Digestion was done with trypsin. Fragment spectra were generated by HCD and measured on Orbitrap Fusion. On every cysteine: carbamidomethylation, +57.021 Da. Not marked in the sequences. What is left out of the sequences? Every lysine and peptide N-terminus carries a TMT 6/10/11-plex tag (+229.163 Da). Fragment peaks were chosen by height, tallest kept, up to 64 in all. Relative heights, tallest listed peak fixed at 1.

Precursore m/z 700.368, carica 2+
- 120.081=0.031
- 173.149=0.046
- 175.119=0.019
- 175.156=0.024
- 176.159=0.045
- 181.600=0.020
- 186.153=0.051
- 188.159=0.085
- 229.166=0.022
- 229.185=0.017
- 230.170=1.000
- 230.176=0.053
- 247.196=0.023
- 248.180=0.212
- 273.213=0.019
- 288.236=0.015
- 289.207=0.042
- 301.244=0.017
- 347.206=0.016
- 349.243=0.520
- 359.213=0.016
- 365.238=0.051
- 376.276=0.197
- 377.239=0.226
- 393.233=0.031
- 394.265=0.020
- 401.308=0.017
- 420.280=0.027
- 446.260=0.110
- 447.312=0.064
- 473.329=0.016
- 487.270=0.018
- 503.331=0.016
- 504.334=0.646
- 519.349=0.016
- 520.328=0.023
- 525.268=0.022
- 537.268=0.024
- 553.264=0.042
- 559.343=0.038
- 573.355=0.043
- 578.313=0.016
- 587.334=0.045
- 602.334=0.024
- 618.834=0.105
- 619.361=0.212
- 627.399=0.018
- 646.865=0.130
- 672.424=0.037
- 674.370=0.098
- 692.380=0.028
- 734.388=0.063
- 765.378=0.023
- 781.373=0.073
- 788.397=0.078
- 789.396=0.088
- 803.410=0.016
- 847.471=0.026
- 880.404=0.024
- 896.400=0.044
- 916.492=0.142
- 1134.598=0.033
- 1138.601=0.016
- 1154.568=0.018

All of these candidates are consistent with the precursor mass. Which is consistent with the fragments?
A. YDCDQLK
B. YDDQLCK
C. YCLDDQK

Best fit: C
Compare the matched b and y ions: 2 for A, 2 for B and 9 for C.

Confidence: 0.99
Ions assigned:
mz,ion
376.28,y1
504.33,y2
619.36,y3
734.39,y4
847.47,y5
393.23,b1
553.26,b2
781.37,b4
896.40,b5
602.33,y3-NH3
365.24,a1
525.27,a2
230.17,cleaved tag